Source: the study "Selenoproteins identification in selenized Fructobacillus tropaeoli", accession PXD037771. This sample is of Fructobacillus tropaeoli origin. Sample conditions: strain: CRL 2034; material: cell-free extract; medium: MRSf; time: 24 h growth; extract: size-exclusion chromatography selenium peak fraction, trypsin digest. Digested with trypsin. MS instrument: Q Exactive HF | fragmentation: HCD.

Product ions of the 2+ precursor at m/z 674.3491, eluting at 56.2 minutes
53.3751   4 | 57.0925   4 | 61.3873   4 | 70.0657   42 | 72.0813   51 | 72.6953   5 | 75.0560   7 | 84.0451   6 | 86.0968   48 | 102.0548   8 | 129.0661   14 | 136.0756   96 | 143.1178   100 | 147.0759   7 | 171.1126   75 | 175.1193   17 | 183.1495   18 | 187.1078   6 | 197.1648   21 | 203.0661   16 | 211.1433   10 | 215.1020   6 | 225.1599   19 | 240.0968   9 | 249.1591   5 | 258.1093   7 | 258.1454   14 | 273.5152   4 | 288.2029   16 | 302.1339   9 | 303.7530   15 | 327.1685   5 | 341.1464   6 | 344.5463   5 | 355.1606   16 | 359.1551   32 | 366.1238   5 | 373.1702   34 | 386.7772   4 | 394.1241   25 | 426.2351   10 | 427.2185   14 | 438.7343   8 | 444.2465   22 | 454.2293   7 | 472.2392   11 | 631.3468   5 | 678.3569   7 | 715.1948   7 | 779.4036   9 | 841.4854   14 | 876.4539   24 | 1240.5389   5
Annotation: 175.12 -> y1; 288.20 -> y2; 678.36 -> y5; 779.40 -> y6; 876.45 -> y7; 438.73 -> y7(2+); 171.11 -> b2; 258.15 -> b3; 373.17 -> b4; 472.24 -> b5; 355.16 -> b4-18; 454.23 -> b5-18; 143.12 -> a2; 444.25 -> a5; 187.11 -> internal-DV-28; 203.07 -> internal-SD; 215.10 -> internal-DV; 302.13 -> internal-SDV; 70.07 -> P immonium; 72.08 -> V immonium; 84.05 -> E-18 immonium; 86.10 -> L/I immonium; 102.05 -> E immonium
Interpretation: GISDVPTFNEIR (confidence 99%)
Modified residues: none; Formula: C59H94N16O20; Intensity explained: 59%; From protein: ATP synthase gamma chain (atpG, A0ABM9MW43); Location: 144-155; Measured neutral mass: 1346.684 Da